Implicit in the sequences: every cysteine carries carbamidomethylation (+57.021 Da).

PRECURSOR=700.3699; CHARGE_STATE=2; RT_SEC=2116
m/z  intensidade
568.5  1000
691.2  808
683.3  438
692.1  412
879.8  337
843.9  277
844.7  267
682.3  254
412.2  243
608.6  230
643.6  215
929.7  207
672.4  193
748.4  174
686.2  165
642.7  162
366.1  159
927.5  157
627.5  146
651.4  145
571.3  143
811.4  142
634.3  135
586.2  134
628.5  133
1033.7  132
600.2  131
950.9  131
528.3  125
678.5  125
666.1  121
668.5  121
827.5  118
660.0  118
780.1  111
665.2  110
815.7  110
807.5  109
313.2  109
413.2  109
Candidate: TYPGAVLAVTHDR
Confidence in the match: 90%
Also possible: none
Precursor error: -0.2 ppm
Intensity explained: 28%
Cleavages seen: 4 of 12
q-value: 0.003
Protein: Energy-dependent translational throttle protein EttA (ettA, U1F9B2)
Organism: Cutibacterium granulosum
Precursor neutral mass: 1398.725 Da
Stretches of unproven order: T1-Y2, P3-V6, L7-A8, T10-R13
Peak annotations: 528.3 [y4] | 568.5 [y11++] | 571.3 [b6-H2O] | 627.5 [y5] | 691.2 [prec-H2O++] | 811.4 [y7]

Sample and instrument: In terms of species, the sample is from Cutibacterium granulosum DSM 20700. Proteolytic enzyme: trypsin. Which instrument and fragmentation? Orbitrap Fusion Lumos and CID. MS2 resolution: low (0.5 m/z tolerance).